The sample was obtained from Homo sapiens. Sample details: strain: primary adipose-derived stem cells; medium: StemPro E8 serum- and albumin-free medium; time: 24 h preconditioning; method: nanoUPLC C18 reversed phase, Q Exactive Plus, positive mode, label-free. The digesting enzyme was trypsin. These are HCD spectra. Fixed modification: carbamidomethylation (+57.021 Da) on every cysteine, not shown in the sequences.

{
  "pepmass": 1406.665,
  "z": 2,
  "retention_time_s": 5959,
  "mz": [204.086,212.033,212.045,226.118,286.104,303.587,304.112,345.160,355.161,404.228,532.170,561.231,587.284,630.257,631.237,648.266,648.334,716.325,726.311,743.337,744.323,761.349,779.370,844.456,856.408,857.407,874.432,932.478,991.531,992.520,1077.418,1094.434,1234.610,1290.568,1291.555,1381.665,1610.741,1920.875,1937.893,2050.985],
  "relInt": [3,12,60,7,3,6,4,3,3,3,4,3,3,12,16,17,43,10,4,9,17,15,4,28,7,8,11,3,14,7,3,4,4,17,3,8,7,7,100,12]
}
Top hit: SSEMNVLIPTEGGDFNEFPVPEQFK isolated at M+1, probability 90%
Elemental formula: C126H187N29O42S
Calculated mass: 2810.3109 Da
Matched intensity: 69%
Backbone bonds with an ion: 10 of 24
Residues whose order the peaks leave open: S1-E3, M4-V6, P9-E11, G12-D14, N16-E17, P19-V20, P21-K25
Ion assignments:
m/z 1937.893: y(17)
m/z 648.334: y(5)
m/z 844.456: y(7)
m/z 648.266: b(6)
m/z 744.323: b(7)-NH3
m/z 631.237: b(6)-NH3
m/z 761.349: b(7)
m/z 991.531: y(8)
m/z 2050.985: y(18)
m/z 630.257: b(6)-H2O
m/z 874.432: b(8)
m/z 743.337: b(7)-H2O
m/z 857.407: b(8)-NH3
m/z 1381.665: y(11)
m/z 1920.875: y(17)-NH3
m/z 1610.741: y(14)
m/z 1234.610: y(10)
m/z 532.170: b(5)-NH3
m/z 304.112: b(3)
m/z 345.160: internal MNV
m/z 355.161: internal PEQ
m/z 286.104: b(3)-H2O
m/z 404.228: y(3)-H2O